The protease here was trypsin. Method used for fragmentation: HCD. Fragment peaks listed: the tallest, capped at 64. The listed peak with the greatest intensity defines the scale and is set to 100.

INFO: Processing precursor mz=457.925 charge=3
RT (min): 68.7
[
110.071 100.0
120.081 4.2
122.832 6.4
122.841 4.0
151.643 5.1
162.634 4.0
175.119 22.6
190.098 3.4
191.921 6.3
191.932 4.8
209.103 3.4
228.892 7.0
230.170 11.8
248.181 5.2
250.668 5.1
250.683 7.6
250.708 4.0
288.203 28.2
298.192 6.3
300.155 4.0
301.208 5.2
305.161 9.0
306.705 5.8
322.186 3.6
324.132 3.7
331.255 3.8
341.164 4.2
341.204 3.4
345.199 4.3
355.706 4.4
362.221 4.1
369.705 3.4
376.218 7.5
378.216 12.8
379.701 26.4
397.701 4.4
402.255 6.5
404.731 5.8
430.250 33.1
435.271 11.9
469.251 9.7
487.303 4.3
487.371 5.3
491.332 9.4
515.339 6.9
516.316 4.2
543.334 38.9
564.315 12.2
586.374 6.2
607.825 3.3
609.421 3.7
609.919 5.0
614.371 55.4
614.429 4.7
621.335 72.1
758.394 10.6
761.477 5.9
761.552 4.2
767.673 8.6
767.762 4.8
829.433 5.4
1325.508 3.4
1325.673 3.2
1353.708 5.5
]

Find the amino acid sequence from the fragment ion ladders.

The precursor sits at m/z 457.925 with charge 3+, so the neutral mass is 1370.753 Da.

For the y series, read from the C-terminus and start from water plus a proton (19.018):
y1 175.119: +156.101 = R
y2 322.186: +147.067 = F
y3 435.271: +113.085 = L/I
y4 564.315: +129.044 = E
y5 621.335: +57.020 = G
y6 758.394: +137.059 = H
y7 829.433: +71.039 = A
Between the last y ion and the whole peptide (MH+): 542.33 = unidentified residues

We read the b series from the N-terminus, starting from a proton (1.007):
b1 301.208: +300.201 = A with the terminal +229.16
b2 430.250: +129.042 = E
b3 543.334: +113.084 = L/I
b4 614.371: +71.037 = A

The spectrum matches [TMT6plex]-AELAHGEIFR, whose calculated mass is 1370.751 Da. The mass differences alone cannot distinguish L from I.

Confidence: 99%
Matched peaks: 175.119 = y1; 322.186 = y2; 435.271 = y3; 564.315 = y4; 621.335 = y5; 758.394 = y6; 379.701 = y6 2+; 829.433 = y7; 301.208 = b1; 430.250 = b2; 543.334 = b3; 614.371 = b4; 376.218 = b5 2+; 404.731 = b6 2+; 469.251 = b7 2+; 305.161 = y2-NH3; 402.255 = a2; 515.339 = a3; 586.374 = a4; 209.103 = int AH; 300.155 = int GEI; 324.132 = int HGE; 110.071 = imm. H; 120.081 = imm. F; 230.170 = cleaved tag